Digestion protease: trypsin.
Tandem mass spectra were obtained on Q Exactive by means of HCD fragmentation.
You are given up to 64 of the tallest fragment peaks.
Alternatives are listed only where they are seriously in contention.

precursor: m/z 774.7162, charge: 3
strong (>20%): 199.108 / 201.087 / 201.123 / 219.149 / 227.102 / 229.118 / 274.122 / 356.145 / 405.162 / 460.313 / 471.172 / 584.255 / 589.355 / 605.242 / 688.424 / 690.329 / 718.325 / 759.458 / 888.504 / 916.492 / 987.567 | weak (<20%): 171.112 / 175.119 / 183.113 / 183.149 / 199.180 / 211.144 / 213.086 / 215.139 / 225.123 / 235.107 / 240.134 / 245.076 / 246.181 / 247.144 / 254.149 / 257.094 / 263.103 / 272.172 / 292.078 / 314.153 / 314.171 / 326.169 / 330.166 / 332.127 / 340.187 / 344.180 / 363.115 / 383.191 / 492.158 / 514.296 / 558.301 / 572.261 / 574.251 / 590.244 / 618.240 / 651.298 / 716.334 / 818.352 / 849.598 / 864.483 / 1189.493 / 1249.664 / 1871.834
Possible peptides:
1. LC[Carbamidomethyl]MAELPEEDFVEAVETLVK 99%
Molecular formula: C102H164N22O35S2
Mass error: +4.2 ppm
Matched intensity: 58%
Bonds covered: 12 of 19
Measured neutral mass: 2321.127 Da
Order taken from the database: L1-C2, A4-E5, P7-E9, D10-F11, T17-L18, V19-K20
Fragment annotation:
| m/z | ion |
|---|---|
| 246.18 | y2 |
| 460.31 | y4 |
| 589.36 | y5 |
| 688.42 | y6 |
| 759.46 | y7 |
| 888.50 | y8 |
| 987.57 | y9 |
| 1249.66 | y11 |
| 274.12 | b2 |
| 405.16 | b3 |
| 605.24 | b5 |
| 718.33 | b6 |
| 690.33 | a6 |
| 314.17 | internal AEL |
| 326.17 | internal ETL-H2O |
| 330.17 | internal VET |
| 332.13 | internal MAE |
| 340.19 | internal ELP |
| 344.18 | internal ETL |
| 356.15 | internal PEE |
| 363.12 | internal C[Carbamidomethyl]MA |
| 471.17 | internal PEED |
| 492.16 | internal C[Carbamidomethyl]MAE |
| 618.24 | internal PEEDF |